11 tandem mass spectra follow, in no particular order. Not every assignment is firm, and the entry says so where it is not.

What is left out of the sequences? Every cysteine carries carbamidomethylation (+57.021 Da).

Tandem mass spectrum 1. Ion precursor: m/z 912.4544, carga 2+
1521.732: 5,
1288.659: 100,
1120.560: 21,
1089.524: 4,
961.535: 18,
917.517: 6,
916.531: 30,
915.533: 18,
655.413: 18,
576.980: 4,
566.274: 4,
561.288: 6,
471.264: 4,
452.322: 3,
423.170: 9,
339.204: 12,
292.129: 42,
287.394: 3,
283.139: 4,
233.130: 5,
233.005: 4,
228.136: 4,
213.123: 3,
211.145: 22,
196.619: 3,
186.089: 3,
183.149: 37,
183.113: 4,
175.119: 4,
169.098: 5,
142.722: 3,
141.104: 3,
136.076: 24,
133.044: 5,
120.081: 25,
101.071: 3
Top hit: SGFMLPAPMLTSTDVTR
Match confidence: strong, 90%
Explained intensity: 57%
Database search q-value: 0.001
Organism: Trypanosoma brucei
Stretches of unproven order: S1-F3, P6-A7, P8-T16
Identified fragments: 120.081 -> immonium F; 141.104 -> internal-PA-CO; 169.098 -> internal-PA; 175.119 -> y1; 183.149 -> internal-LP-CO; 211.145 -> internal-LP; 292.129 -> b3; 423.170 -> b4; 1120.560 -> y10; 1288.659 -> y12

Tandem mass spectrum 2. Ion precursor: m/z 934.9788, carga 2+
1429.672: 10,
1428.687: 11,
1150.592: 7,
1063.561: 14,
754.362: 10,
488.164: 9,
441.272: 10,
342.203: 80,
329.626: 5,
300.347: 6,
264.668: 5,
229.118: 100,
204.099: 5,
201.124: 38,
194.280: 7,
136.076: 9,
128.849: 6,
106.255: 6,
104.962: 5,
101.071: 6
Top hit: DLLVYDSPVINQMFSK
Match confidence: strong, 90%
Explained intensity: 82%
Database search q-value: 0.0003
Organism: Trypanosoma brucei
Stretches of unproven order: D1-L2, Y5-D6, P8-I10, N11-K16
Identified fragments: 101.071 -> immonium Q; 136.076 -> immonium Y; 201.124 -> a2; 229.118 -> b2; 342.203 -> b3; 441.272 -> b4; 754.362 -> y6; 1063.561 -> y9; 1150.592 -> y10; 1428.687 -> y12

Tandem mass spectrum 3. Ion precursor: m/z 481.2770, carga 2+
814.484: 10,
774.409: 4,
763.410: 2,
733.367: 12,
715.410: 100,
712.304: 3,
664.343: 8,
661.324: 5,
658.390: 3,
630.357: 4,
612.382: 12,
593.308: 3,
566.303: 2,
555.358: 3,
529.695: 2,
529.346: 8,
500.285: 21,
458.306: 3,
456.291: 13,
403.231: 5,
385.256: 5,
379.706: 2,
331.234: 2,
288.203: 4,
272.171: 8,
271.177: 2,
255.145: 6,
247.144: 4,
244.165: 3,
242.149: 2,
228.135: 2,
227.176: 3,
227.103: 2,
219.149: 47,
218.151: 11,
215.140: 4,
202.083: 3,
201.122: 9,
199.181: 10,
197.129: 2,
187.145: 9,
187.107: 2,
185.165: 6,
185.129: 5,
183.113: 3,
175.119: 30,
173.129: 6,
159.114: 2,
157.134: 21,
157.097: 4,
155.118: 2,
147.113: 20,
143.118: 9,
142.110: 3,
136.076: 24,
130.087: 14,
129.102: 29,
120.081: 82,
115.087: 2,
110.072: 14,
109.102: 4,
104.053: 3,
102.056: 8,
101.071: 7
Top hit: FVGELQLR
Match confidence: very strong, 99%
Explained intensity: 52%
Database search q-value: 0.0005
Organism: Trypanosoma brucei
Stretches of unproven order: L5-Q6
Identified fragments: 101.071 -> immonium Q; 102.056 -> immonium E; 120.081 -> immonium F; 129.102 -> internal-VG-CO; 157.097 -> internal-VG; 175.119 -> y1; 219.149 -> a2; 242.149 -> internal-LQ; 247.144 -> b2; 271.177 -> y2-NH3; 288.203 -> y2; 529.346 -> y4; 658.390 -> y5; 715.410 -> y6; 814.484 -> y7

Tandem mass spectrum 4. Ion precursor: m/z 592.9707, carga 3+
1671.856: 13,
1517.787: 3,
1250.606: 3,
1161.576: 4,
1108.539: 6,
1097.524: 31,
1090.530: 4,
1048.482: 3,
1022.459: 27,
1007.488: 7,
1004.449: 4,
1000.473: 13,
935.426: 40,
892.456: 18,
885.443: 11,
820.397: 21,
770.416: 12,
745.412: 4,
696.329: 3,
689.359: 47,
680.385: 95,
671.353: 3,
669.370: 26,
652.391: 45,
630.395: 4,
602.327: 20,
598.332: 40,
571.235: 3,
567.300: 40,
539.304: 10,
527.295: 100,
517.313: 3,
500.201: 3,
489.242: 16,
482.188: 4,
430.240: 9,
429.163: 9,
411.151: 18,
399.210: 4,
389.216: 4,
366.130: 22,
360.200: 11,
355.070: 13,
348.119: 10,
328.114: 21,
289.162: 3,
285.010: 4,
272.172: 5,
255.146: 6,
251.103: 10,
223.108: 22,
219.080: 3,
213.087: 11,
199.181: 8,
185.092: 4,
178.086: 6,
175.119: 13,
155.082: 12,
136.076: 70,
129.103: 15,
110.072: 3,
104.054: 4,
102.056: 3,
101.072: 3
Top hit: RQGGPALPDDTAAPSAPR
Match confidence: very strong, 99%
Explained intensity: 56%
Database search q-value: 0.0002
Organism: Trypanosoma brucei
Stretches of unproven order: R1-G4, P5-A6, S15-A16
Identified fragments: 101.072 -> immonium Q; 155.082 -> internal-GP; 175.119 -> y1; 185.092 -> internal-PS; 213.087 -> internal-PD; 255.146 -> y2-NH3; 272.172 -> y2; 328.114 -> internal-PDD; 399.210 -> b4; 429.163 -> internal-PDDT; 430.240 -> y4; 500.201 -> internal-PDDTA; 527.295 -> y5; 539.304 -> a6; 567.300 -> b6; 571.235 -> internal-PDDTAA; 598.332 -> y6; 652.391 -> a7; 669.370 -> y7; 680.385 -> b7; 770.416 -> y8; 885.443 -> y9; 892.456 -> b9; 1000.473 -> y10; 1007.488 -> b10; 1090.530 -> b11-H2O; 1097.524 -> y11; 1108.539 -> b11; 1161.576 -> b12-H2O; 1250.606 -> b13

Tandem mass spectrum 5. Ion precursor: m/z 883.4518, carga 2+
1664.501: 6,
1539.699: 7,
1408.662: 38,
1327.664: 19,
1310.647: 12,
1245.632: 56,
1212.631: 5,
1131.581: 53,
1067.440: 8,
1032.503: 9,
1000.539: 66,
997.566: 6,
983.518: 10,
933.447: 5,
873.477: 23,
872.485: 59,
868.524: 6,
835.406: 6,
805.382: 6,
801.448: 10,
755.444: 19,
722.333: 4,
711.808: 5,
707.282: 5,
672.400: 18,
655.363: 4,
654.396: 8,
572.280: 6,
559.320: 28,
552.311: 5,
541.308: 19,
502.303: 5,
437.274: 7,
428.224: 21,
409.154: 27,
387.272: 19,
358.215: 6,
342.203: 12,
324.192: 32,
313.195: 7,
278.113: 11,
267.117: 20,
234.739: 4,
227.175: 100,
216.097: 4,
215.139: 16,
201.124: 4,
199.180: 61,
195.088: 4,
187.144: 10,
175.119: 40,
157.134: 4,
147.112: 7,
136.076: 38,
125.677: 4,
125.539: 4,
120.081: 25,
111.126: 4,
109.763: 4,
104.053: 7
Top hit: LLMYNMQAEIGDIVR
Match confidence: very strong, 99%
Explained intensity: 62%
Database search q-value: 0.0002
Stretches of unproven order: I13-V14
Identified fragments: 104.053 -> immonium M; 136.076 -> immonium Y; 175.119 -> y1; 199.180 -> a2; 227.175 -> b2; 278.113 -> internal-YN; 358.215 -> b3; 387.272 -> y3; 409.154 -> internal-MYN; 502.303 -> y4; 541.308 -> y5-H2O; 559.320 -> y5; 654.396 -> y6-H2O; 672.400 -> y6; 801.448 -> y7; 872.485 -> y8; 983.518 -> y9-NH3; 1000.539 -> y9; 1131.581 -> y10; 1245.632 -> y11

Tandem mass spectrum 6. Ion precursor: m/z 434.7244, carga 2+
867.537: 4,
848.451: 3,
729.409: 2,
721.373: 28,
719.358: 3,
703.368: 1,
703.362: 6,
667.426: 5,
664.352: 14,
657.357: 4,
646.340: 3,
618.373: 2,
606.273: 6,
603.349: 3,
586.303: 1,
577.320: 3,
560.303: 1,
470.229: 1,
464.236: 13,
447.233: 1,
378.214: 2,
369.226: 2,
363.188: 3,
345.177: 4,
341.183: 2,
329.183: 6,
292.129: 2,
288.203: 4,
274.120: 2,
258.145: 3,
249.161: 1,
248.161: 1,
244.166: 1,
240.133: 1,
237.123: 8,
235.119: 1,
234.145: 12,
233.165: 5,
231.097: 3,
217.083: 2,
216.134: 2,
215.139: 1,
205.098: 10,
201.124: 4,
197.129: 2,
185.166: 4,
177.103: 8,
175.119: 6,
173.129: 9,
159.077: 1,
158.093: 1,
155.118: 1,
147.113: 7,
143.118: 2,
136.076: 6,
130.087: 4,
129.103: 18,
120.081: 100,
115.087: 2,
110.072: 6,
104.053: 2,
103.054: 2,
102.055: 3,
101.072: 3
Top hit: FGSITESK
Match confidence: very strong, 99%
Explained intensity: 71%
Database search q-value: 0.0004
Organism: Trypanosoma brucei
Stretches of unproven order: none
Identified fragments: 102.055 -> immonium E; 120.081 -> immonium F; 129.103 -> y1-H2O; 130.087 -> y1-NH3; 147.113 -> y1; 173.129 -> internal-SI-CO; 177.103 -> a2; 197.129 -> internal-IT-H2O; 201.124 -> internal-SI; 205.098 -> b2; 215.139 -> internal-IT; 216.134 -> y2-H2O; 217.083 -> internal-ES; 231.097 -> internal-TE; 234.145 -> y2; 240.133 -> internal-GSI-H2O; 258.145 -> internal-GSI; 274.120 -> b3-H2O; 292.129 -> b3; 345.177 -> y3-H2O; 363.188 -> y3; 464.236 -> y4; 577.320 -> y5; 646.340 -> y6-H2O; 664.352 -> y6; 703.362 -> y7-H2O; 721.373 -> y7

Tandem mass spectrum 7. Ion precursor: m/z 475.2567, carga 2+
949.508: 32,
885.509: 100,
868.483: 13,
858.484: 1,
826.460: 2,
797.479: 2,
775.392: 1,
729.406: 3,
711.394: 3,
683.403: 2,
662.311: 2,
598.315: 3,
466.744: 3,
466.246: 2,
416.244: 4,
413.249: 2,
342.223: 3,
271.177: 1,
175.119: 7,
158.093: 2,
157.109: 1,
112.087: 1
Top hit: RGM(ox)VMALR
Match confidence: weak, 50%
Other candidates: RGMVM(ox)ALR [weak, 40%]
Organism: Trypanosoma brucei
Identified fragments, taking the likeliest candidate: 112.087 -> immonium R-NH3; 157.109 -> y1-H2O; 158.093 -> y1-NH3; 175.119 -> y1; 271.177 -> y2-NH3; 466.246 -> precursor-H2O^2+; 466.744 -> precursor-NH3^2+; 598.315 -> b6-CH4SO; 662.311 -> b6; 711.394 -> b7-CH4SO; 729.406 -> y7-CH4SO; 775.392 -> b7; 949.508 -> precursor

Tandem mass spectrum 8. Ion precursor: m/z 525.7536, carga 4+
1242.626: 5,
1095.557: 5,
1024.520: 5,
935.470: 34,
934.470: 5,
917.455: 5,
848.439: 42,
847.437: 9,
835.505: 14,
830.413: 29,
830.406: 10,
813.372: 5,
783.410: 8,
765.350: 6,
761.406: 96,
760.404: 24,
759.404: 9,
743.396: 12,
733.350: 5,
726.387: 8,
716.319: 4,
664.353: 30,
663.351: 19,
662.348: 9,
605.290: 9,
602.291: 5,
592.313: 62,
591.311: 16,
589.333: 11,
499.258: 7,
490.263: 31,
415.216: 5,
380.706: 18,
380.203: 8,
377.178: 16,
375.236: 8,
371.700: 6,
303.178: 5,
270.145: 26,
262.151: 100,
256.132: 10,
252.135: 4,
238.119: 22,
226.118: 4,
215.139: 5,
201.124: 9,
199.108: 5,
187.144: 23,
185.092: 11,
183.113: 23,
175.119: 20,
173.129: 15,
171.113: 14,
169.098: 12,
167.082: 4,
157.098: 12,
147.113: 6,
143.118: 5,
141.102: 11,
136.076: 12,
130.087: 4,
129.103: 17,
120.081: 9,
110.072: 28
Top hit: TPTGGTAAHFAASM(ox)GHVDTVR
Match confidence: strong, 90%
Explained intensity: 15%
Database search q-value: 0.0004
Organism: Trypanosoma brucei
Stretches of unproven order: T1-P2, T3-M14, T19-V20
Identified fragments: 110.072 -> immonium H; 120.081 -> immonium F; 171.113 -> a2; 175.119 -> y1; 199.108 -> b2; 375.236 -> y3; 490.263 -> y4; 589.333 -> y5; 726.387 -> y6; 783.410 -> y7; 1024.520 -> y10-CH4SO; 1095.557 -> y11-CH4SO; 1242.626 -> y12-CH4SO

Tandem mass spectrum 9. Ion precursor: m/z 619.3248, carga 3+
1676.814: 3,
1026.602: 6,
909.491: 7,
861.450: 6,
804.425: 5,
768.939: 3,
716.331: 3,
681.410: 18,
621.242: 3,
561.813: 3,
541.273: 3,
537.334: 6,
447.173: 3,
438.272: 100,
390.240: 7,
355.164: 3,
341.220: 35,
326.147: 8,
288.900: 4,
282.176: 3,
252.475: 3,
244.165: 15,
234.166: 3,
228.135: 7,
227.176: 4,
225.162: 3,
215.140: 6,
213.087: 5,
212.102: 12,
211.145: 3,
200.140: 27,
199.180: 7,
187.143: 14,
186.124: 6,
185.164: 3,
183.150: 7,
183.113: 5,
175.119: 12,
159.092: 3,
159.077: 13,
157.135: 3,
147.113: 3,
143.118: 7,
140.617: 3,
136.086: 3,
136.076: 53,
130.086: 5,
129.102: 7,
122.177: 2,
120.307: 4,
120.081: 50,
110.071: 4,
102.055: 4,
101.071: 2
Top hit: YDGDLGIPNNFLVPPPK
Match confidence: strong, 90%
Explained intensity: 58%
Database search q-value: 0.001
Organism: Trypanosoma brucei
Stretches of unproven order: Y1-G6, P8-L12
Identified fragments: 120.081 -> immonium F; 129.102 -> y1-H2O; 130.086 -> y1-NH3; 136.076 -> immonium Y; 147.113 -> y1; 183.150 -> internal-IP-CO; 211.145 -> internal-IP; 212.102 -> internal-PN; 244.165 -> y2; 326.147 -> internal-PNN; 341.220 -> y3; 438.272 -> y4; 537.334 -> y5; 561.813 -> y10^2+; 621.242 -> b6; 716.331 -> b7-H2O

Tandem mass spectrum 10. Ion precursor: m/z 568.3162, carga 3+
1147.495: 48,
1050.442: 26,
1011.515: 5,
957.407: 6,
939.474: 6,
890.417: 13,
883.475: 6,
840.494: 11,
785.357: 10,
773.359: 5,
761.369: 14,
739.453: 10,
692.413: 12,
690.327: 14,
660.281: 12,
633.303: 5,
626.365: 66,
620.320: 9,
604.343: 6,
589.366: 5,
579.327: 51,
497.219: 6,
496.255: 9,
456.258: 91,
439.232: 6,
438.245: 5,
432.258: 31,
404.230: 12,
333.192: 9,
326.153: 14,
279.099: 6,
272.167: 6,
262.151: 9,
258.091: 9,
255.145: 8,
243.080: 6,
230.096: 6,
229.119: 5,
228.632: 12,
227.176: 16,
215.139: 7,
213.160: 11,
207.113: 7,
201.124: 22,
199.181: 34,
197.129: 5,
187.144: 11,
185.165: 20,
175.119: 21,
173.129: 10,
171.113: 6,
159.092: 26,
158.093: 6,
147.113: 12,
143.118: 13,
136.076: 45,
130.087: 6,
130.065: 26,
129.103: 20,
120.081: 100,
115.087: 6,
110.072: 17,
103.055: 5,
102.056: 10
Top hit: IVESFSSLTIGIPSPR
Match confidence: strong, 90%
Explained intensity: 36%
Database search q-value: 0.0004
Organism: Trypanosoma brucei
Stretches of unproven order: I1-V2, E3-L8, G11-I12, P13-P15
Identified fragments: 102.056 -> immonium E; 120.081 -> immonium F; 158.093 -> y1-NH3; 175.119 -> y1; 185.165 -> a2; 213.160 -> b2; 228.632 -> y4^2+; 255.145 -> y2-NH3; 438.245 -> y4-H2O; 439.232 -> y4-NH3; 456.258 -> y4; 626.365 -> y6; 739.453 -> y7; 840.494 -> y8

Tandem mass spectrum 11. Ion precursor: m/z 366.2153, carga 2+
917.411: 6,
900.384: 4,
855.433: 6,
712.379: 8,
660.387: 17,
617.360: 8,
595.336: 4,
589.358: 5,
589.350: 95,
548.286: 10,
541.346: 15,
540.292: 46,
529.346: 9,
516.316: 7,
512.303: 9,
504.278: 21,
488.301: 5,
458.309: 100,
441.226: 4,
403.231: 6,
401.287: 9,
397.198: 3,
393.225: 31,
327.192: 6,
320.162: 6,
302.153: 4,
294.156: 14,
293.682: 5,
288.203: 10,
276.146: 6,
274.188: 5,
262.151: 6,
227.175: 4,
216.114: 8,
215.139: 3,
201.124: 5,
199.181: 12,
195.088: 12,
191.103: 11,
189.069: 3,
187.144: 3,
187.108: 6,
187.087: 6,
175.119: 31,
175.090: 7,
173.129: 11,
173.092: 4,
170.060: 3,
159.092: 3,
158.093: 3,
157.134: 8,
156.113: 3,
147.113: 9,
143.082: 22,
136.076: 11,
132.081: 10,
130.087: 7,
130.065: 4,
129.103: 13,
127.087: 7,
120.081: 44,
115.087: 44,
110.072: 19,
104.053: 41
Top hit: AAMGIIR
Match confidence: very strong, 99%
Explained intensity: 46%
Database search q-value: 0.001
Stretches of unproven order: none
Identified fragments: 104.053 -> immonium M; 115.087 -> a2; 143.082 -> b2; 158.093 -> y1-NH3; 175.119 -> y1; 189.069 -> internal-MG; 199.181 -> internal-II-CO; 227.175 -> internal-II; 288.203 -> y2; 302.153 -> internal-MGI; 401.287 -> y3; 458.309 -> y4; 589.350 -> y5; 660.387 -> y6

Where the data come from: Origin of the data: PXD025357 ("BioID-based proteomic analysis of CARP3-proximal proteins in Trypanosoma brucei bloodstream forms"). Sample organism: Trypanosoma brucei. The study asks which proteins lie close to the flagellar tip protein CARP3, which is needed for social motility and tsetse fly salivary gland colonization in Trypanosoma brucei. Proteolysis was carried out with trypsin. MS/MS acquired on Q Exactive. Multiply charged fragments may be listed at their singly charged m/z, since the data were charge-deconvoluted.